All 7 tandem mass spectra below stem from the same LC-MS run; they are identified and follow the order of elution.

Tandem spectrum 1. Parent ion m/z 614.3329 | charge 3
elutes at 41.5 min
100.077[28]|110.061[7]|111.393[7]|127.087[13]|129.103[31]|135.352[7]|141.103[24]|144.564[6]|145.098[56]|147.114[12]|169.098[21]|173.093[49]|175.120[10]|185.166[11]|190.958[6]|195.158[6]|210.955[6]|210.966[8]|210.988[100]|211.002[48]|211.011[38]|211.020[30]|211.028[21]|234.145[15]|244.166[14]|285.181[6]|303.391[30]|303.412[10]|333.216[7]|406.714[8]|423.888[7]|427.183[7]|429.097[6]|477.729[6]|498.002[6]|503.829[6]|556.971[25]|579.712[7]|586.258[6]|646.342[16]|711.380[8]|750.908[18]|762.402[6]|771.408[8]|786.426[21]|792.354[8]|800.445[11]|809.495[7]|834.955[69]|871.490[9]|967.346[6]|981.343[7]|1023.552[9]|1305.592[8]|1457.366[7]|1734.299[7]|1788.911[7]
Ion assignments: y1+ at 147.11; y2+ at 234.15; y3+ at 333.22; y6+ at 646.34; y13++ at 750.91; y14++ at 786.43; y15++ at 834.96; y15+++ at 556.97; b2+ at 173.09; y1-H2O+ at 129.10; a2+ at 145.10; internal-PAEE at 427.18; internal-PAEEKR at 711.38
Proposed peptides:
* ATPAEEKRPSKPSEVSK | highly likely

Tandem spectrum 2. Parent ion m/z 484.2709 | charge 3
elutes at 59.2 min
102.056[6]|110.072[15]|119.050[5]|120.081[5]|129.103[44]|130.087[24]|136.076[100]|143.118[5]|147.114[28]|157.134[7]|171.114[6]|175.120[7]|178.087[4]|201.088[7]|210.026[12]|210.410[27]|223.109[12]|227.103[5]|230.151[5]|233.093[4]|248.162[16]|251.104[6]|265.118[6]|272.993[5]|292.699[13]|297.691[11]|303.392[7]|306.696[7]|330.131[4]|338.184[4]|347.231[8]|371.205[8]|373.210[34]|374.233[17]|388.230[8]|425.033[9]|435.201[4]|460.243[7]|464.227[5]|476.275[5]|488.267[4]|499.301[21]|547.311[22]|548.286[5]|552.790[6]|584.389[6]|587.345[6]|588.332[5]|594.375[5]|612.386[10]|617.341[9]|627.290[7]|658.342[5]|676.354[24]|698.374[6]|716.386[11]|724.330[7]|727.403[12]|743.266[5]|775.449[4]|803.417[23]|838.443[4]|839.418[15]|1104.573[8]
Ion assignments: y1+ at 147.11; y2+ at 248.16; y3+ at 347.23; y4+ at 476.28; y5+ at 547.31; y6+ at 676.35; y7+ at 839.42; b3+ at 371.21; b4+ at 499.30; b5+ at 612.39; b5++ at 306.70; b6+ at 775.45; b6++ at 388.23; b8++ at 488.27; b9+ at 1104.57; b9++ at 552.79; y1-H2O+ at 129.10; y1-NH3+ at 130.09; y2-H2O+ at 230.15; y6-H2O+ at 658.34; b5-H2O+ at 594.38; b5-H2O++ at 297.69; a5+ at 584.39; internal-EA at 201.09; internal-EAE at 330.13; imm E at 102.06; imm Y at 136.08
Proposed peptides:
* VRDKLYEAEVTK | almost certain

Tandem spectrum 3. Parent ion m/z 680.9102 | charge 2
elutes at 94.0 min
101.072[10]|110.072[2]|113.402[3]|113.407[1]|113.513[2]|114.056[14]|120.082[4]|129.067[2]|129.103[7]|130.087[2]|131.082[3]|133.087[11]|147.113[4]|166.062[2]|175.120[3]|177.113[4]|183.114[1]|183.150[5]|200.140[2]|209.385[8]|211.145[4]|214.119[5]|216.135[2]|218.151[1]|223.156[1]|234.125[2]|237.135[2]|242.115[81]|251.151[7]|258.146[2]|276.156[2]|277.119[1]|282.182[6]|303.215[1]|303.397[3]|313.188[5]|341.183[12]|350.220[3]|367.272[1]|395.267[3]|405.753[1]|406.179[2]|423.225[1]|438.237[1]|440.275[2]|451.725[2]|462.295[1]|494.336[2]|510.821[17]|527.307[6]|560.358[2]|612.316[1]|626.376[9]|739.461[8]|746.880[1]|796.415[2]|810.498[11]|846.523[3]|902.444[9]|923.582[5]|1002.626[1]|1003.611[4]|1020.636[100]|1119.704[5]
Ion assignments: y1+ at 175.12; y2+ at 303.22; y3+ at 440.28; y4+ at 527.31; y5+ at 626.38; y6+ at 739.46; y7+ at 810.50; y7++ at 405.75; y8+ at 923.58; y8++ at 462.30; y9+ at 1020.64; y9++ at 510.82; y10+ at 1119.70; y10++ at 560.36; b1+ at 114.06; b2+ at 242.12; b3+ at 341.18; b4+ at 438.24; y9-H2O+ at 1002.63; y9-NH3+ at 1003.61; a2+ at 214.12; a3+ at 313.19; internal-PL-CO at 183.15; internal-PL at 211.15; internal-PLA at 282.18; internal-PLAI at 395.27; internal-PLAIV at 494.34; imm Q at 101.07; imm H at 110.07
Proposed peptides:
* [+42.0106]-AQVPLAIVSHKR | almost certain

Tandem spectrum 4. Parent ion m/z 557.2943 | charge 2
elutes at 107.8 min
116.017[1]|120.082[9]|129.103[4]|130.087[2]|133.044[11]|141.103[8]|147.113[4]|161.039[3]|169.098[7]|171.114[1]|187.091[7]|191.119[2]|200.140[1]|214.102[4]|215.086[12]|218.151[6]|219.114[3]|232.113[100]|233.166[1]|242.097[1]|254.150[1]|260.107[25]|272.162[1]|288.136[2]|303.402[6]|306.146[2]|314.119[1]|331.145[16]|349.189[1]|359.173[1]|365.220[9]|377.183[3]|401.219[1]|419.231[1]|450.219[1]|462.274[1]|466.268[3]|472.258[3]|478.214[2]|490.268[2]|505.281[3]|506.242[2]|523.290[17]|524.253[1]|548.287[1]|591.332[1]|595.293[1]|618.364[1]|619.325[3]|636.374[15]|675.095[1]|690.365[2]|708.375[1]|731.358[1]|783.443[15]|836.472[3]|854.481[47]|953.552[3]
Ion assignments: y1+ at 147.11; y2+ at 218.15; y3+ at 365.22; y4+ at 466.27; y5+ at 523.29; y6+ at 636.37; y7+ at 783.44; y8+ at 854.48; y9+ at 953.55; b2+ at 260.11; b3+ at 331.15; b4+ at 478.21; y1-H2O+ at 129.10; y1-NH3+ at 130.09; y2-H2O+ at 200.14; y5-H2O+ at 505.28; y6-H2O+ at 618.36; y8-H2O+ at 836.47; y8-NH3++ at 419.23; b2-H2O+ at 242.10; b7-H2O+ at 731.36; a1+ at 133.04; a2+ at 232.11; a4+ at 450.22; precursor-H2O++ at 548.29; internal-VA at 171.11; internal-AF-CO at 191.12; internal-AF at 219.11; internal-IGT-H2O at 254.15; internal-IGT at 272.16; internal-GTF-H2O at 288.14; internal-GTF at 306.15; internal-GTFA at 377.18; imm F at 120.08
Proposed peptides:
* C[+57.0215]VAFIGTFAK | almost certain

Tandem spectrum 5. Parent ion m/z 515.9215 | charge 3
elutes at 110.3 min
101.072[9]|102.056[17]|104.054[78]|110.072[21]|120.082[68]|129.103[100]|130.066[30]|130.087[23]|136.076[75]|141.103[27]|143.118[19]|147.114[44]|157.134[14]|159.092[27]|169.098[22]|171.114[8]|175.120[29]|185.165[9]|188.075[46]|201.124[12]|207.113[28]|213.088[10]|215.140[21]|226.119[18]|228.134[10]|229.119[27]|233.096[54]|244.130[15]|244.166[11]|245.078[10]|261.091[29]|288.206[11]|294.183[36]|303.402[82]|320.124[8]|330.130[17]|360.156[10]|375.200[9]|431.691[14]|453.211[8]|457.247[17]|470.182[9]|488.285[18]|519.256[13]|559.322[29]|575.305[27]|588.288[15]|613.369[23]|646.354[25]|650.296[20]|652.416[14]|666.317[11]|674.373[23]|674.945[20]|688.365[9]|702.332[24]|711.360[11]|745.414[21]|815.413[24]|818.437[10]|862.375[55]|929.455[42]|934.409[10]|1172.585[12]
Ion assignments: y1+ at 147.11; y2+ at 294.18; y3+ at 457.25; y4+ at 588.29; y5+ at 702.33; y6+ at 815.41; y7+ at 929.46; y9+ at 1172.59; b2+ at 261.09; y1-H2O+ at 129.10; y1-NH3+ at 130.09; a2+ at 233.10; imm E at 102.06; imm M at 104.05; imm F at 120.08; imm Y at 136.08
Proposed peptides:
* MELDKNLNMYFK | almost certain

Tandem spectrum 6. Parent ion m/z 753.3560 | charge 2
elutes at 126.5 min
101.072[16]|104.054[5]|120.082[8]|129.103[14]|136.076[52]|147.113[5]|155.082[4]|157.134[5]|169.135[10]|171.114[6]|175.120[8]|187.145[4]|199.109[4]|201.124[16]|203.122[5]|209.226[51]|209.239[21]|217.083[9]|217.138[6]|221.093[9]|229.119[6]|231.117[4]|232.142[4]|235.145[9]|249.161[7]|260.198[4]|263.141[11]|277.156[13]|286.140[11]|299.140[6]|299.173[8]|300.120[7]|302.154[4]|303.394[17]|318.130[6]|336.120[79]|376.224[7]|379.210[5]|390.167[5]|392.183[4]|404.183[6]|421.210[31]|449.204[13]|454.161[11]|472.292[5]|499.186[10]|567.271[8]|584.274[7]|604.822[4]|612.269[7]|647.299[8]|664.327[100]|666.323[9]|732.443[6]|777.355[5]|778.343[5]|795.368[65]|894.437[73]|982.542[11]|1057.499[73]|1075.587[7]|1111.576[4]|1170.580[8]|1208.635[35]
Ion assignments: y1+ at 175.12; y2+ at 232.14; y3+ at 379.21; y5+ at 567.27; y6+ at 664.33; y7+ at 795.37; y8+ at 894.44; y9+ at 1057.50; y10+ at 1170.58; b2+ at 221.09; b3+ at 336.12; b4+ at 449.20; b5+ at 612.27; y6-NH3+ at 647.30; y7-NH3+ at 778.34; a4+ at 421.21; a5+ at 584.27; internal-PG at 155.08; internal-DI-CO at 201.12; internal-VM-CO at 203.12; internal-DI at 229.12; internal-VM at 231.12; internal-YV-CO at 235.15; internal-IY-CO at 249.16; internal-YV at 263.14; internal-IY at 277.16; internal-GDI at 286.14; internal-IYV at 376.22; internal-DIY at 392.18; imm M at 104.05; imm F at 120.08; imm Y at 136.08
Proposed peptides:
* YGDIYVMPGMFGR | almost certain
Likely co-fragmented peptide: LGQPESYFLSLPR (2+, m/z 753.90): b2+ at 171.11; b3+ at 299.17; y4+ at 472.29; y6+ at 732.44; y8+ at 982.54; y9+ at 1111.58; y10+ at 1208.64

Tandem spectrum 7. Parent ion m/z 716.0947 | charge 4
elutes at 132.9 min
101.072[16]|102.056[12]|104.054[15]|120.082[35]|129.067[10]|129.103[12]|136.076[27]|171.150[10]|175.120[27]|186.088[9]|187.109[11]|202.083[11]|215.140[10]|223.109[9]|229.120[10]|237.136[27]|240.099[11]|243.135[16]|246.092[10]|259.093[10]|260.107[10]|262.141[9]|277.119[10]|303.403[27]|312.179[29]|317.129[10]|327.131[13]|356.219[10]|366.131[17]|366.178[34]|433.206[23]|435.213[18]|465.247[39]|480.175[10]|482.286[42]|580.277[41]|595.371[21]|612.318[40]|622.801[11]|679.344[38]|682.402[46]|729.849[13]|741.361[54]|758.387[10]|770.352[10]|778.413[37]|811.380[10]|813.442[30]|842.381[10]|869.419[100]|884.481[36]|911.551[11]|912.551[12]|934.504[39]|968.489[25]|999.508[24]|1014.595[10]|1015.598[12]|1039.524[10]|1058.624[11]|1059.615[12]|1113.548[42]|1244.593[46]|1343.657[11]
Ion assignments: y1+ at 175.12; y2+ at 312.18; y4+ at 482.29; y5+ at 595.37; y6+ at 682.40; y7+ at 813.44; y8+ at 884.48; y9+ at 999.51; y10+ at 1113.55; y11+ at 1244.59; y11++ at 622.80; y12+ at 1343.66; y13++ at 729.85; y14++ at 811.38; b2+ at 237.14; b3+ at 366.18; b4+ at 465.25; b5+ at 612.32; b6+ at 741.36; b7+ at 869.42; b7++ at 435.21; b8+ at 968.49; b9+ at 1039.52; internal-AN at 186.09; internal-NS at 202.08; internal-EV at 229.12; internal-MN at 246.09; internal-FE at 277.12; internal-SYD at 366.13; internal-NSYD at 480.18; imm Q at 101.07; imm E at 102.06; imm M at 104.05; imm F at 120.08; imm Y at 136.08
Proposed peptides:
* VHEVFEQVANSYDVMNDAMSLGIHR | almost certain

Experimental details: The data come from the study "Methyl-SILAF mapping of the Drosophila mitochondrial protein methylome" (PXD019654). Sample origin: Drosophila melanogaster. The study maps mitochondrial protein methylation in Drosophila larvae using stable isotope labelling of amino acids in flies (methyl-SILAF) on holidic food. These runs appear to test whether folate species contribute methyl groups to proteins: larvae were fed heavy-labelled serine and total lysates were compared with a background run. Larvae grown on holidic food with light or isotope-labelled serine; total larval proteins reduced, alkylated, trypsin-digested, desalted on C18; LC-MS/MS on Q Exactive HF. Enzyme used for proteolysis: trypsin. MS/MS fragmentation: HCD.